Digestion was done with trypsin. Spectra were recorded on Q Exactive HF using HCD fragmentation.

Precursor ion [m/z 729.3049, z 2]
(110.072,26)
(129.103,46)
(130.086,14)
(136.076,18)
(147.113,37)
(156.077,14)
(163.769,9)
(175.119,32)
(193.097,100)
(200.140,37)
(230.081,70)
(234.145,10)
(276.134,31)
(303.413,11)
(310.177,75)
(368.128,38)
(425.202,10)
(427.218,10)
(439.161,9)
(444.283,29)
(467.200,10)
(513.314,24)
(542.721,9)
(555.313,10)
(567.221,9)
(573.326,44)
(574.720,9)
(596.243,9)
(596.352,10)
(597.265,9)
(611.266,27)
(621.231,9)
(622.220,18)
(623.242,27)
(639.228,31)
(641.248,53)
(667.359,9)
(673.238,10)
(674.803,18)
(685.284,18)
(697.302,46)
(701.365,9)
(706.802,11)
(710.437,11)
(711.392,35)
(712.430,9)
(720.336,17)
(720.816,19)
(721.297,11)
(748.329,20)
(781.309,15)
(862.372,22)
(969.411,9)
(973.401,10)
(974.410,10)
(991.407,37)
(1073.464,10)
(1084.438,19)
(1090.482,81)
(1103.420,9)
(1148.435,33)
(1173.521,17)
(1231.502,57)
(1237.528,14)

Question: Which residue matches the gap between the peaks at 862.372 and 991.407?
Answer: The residue mass of glutamate (E) is 129.043, which matches the gap of 129.035.

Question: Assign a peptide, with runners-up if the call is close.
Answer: [Carbamidomethyl]-YM[Oxidation]VENHGEDYK
Certainty: high, 90%
Close rivals: none found

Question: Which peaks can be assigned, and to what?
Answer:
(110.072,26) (H immonium)
(129.103,46) (y1-H2O)
(130.086,14) (y1-NH3)
(136.076,18) (Y immonium)
(147.113,37) (y1)
(156.077,14) (n/a)
(163.769,9) (n/a)
(175.119,32) (n/a)
(193.097,100) (a1)
(200.140,37) (n/a)
(230.081,70) (n/a)
(234.145,10) (n/a)
(276.134,31) (n/a)
(303.413,11) (n/a)
(310.177,75) (y2)
(368.128,38) (b2)
(425.202,10) (y3)
(427.218,10) (n/a)
(439.161,9) (int HGED)
(444.283,29) (n/a)
(467.200,10) (b3)
(513.314,24) (n/a)
(542.721,9) (n/a)
(555.313,10) (n/a)
(567.221,9) (n/a)
(573.326,44) (n/a)
(574.720,9) (b9^2)
(596.243,9) (b4)
(596.352,10) (n/a)
(597.265,9) (n/a)
(611.266,27) (y5)
(621.231,9) (n/a)
(622.220,18) (n/a)
(623.242,27) (n/a)
(639.228,31) (n/a)
(641.248,53) (n/a)
(667.359,9) (n/a)
(673.238,10) (n/a)
(674.803,18) (n/a)
(685.284,18) (n/a)
(697.302,46) (precursor-CH4SO^2)
(701.365,9) (n/a)
(706.802,11) (n/a)
(710.437,11) (n/a)
(711.392,35) (n/a)
(712.430,9) (n/a)
(720.336,17) (n/a)
(720.816,19) (n/a)
(721.297,11) (n/a)
(748.329,20) (y6)
(781.309,15) (n/a)
(862.372,22) (y7)
(969.411,9) (b8-CH4SO)
(973.401,10) (y8-H2O)
(974.410,10) (y8-H2O iso1)
(991.407,37) (y8)
(1073.464,10) (y9-NH3)
(1084.438,19) (b9-CH4SO)
(1090.482,81) (y9)
(1103.420,9) (n/a)
(1148.435,33) (b9)
(1173.521,17) (y10-CH4SO)
(1231.502,57) (n/a)
(1237.528,14) (y10)